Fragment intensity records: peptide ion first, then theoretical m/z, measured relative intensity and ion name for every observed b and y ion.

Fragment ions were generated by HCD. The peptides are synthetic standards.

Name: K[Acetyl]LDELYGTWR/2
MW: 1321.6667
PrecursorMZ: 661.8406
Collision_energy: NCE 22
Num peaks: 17
175.119 7 y1
284.197 53 b2
361.198 15 y2
399.224 20 b3
462.246 8 y3
519.267 53 y4
528.266 23 b4
641.350 31 b5
682.331 69 y5
795.415 25 y6
804.414 21 b6
861.435 3 b7
924.457 17 y7
962.483 6 b8
1039.484 100 y8
1148.562 3 b9
1152.568 10 y9

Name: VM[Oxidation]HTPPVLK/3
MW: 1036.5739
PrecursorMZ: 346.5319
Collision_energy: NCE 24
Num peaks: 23
147.113 28 y1
192.589 11 b3(2+)
228.663 4 y4(2+)
243.112 15 b4(2+)
247.111 3 b2
260.197 35 y2
277.189 46 y5(2+)
291.639 8 b5(2+)
327.713 3 y6(2+)
340.165 12 b6(2+)
359.265 18 y3
384.170 31 b3
389.699 3 b7(2+)
396.242 7 y7(2+)
446.241 1 b8(2+)
456.318 100 y4
469.760 56 y8(2+)
485.218 36 b4
553.371 60 y5
582.270 3 b5
654.419 11 y6
679.323 4 b6
778.392 8 b7

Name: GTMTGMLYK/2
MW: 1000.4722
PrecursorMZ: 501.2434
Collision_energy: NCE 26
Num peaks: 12
147.113 11 y1
159.076 25 b2
290.117 5 b3
310.176 16 y2
391.165 6 b4
422.209 20 y7(2+)
423.260 7 y3
472.733 2 y8(2+)
554.301 5 y4
611.322 58 y5
712.370 100 y6
843.410 77 y7

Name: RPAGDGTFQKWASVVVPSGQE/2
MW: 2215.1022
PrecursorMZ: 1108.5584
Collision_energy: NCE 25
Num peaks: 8
497.247 11 b5
517.225 100 y5
616.294 21 y6
800.915 11 b15(2+)
850.449 21 b16(2+)
1035.032 11 b20(2+)
1600.823 11 b15
1699.891 32 b16